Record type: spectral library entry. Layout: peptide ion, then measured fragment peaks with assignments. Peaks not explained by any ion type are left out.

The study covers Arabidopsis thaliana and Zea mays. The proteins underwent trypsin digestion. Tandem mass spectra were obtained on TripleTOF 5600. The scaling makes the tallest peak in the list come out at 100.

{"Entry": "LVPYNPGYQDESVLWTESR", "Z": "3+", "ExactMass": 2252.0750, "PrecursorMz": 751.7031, "peak_list": [[159.0928, 15, "imm. W"], [185.1687, 21, "a2"], [213.1633, 14, "b2"], [245.1312, 12, "y2-NH3"], [261.1259, 15, "internal-PY"], [262.1540, 45, "y2"], [292.1357, 11, "internal-YQ"], [375.1711, 70, "internal-PYN"], [391.1982, 38, "y3"], [446.2084, 20, "internal-PGYQ"], [474.2430, 14, "y4-H2O"], [492.2433, 60, "y4"], [529.2462, 29, "internal-PYNPG"], [561.2324, 22, "internal-PGYQD"], [587.3287, 15, "b5"], [660.3176, 20, "y5-H2O"], [678.3172, 100, "y5"], [690.2739, 17, "internal-PGYQDE"], [692.3182, 16, "internal-PYNPGY"], [741.4012, 10, "b7"], [773.3983, 11, "y6-H2O"], [791.3983, 98, "y6"], [890.4996, 14, "y7"], [959.5157, 14, "y8-H2O"], [977.5114, 49, "y8"], [1088.5576, 12, "y9-H2O"], [1106.5638, 15, "y9"], [1221.5959, 21, "y10"], [1345.5977, 20, "b12-H2O"], [1363.5881, 15, "b12"], [1445.6812, 10, "b13-NH3"], [1666.7913, 20, "y14"]]}
Probability correct: 99%

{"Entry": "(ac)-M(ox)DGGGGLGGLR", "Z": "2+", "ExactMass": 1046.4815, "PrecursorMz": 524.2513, "peak_list": [[190.0566, 27, "b1"], [305.0851, 19, "b2"], [345.2264, 9, "y3"], [402.2468, 27, "y4"], [515.2469, 7, "precursor-H2O²⁺"], [572.3537, 19, "y6"], [629.3776, 16, "y7"], [686.4013, 36, "y8"], [840.4387, 22, "y10-H2O"], [858.4478, 100, "y10"]]}
Probability correct: 99%

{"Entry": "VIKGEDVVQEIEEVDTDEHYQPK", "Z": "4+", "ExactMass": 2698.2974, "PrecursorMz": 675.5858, "peak_list": [[215.1431, 13, "internal-EI-CO"], [226.1592, 16, "y2-H2O"], [243.1367, 15, "internal-EI"], [244.1694, 57, "y2"], [258.1085, 16, "internal-QE"], [259.0938, 19, "internal-EE"], [315.1665, 9, "internal-KGE"], [354.1690, 12, "internal-EIE-H2O"], [355.2046, 10, "y3-NH3"], [372.1824, 17, "internal-EIE"], [372.2313, 13, "y3"], [401.1911, 13, "y6²⁺"], [535.2949, 20, "y4"], [642.3424, 36, "b6"], [672.3464, 12, "y5"], [680.7974, 12, "y11²⁺"], [741.4091, 100, "b7"], [801.3781, 21, "y6"], [840.4820, 42, "b8"], [916.4122, 17, "y7"], [921.4390, 14, "y15-H2O²⁺"], [921.9287, 11, "y15-NH3²⁺"], [968.5261, 9, "b9"], [1017.4738, 11, "y8"], [1097.5918, 20, "b10"], [1132.4871, 40, "y9"], [1231.5663, 23, "y10"], [1342.5869, 10, "y11-H2O"], [1360.6069, 25, "y11"], [1471.6190, 15, "y12-H2O"], [1489.6514, 24, "y12"], [1731.8055, 24, "y14"]]}
Probability correct: 99%

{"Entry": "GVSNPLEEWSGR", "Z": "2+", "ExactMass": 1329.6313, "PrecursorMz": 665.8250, "peak_list": [[129.1090, 15, "a2"], [319.1818, 23, "y3"], [340.1810, 8, "b4-H2O"], [487.2378, 27, "y8²⁺"], [505.2704, 35, "y4"], [634.3121, 11, "y5"], [763.3370, 38, "y6"], [876.4351, 16, "y7"], [973.4589, 100, "y8"], [1174.5872, 11, "y10"]]}
Probability correct: 99%

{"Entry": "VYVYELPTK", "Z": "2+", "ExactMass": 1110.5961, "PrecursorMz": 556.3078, "peak_list": [[235.1495, 75, "a2"], [236.1488, 25, "a2 13C"], [263.1448, 90, "b2"], [345.2173, 70, "y3"], [362.2209, 15, "b3"], [406.2029, 15, "internal-YEL"], [458.2965, 21, "y4"], [587.3546, 16, "y5"], [750.4167, 15, "y6"], [767.3927, 20, "b6"], [849.4673, 100, "y7"], [965.4769, 25, "b8"], [1012.5361, 50, "y8"]]}
Probability correct: 99%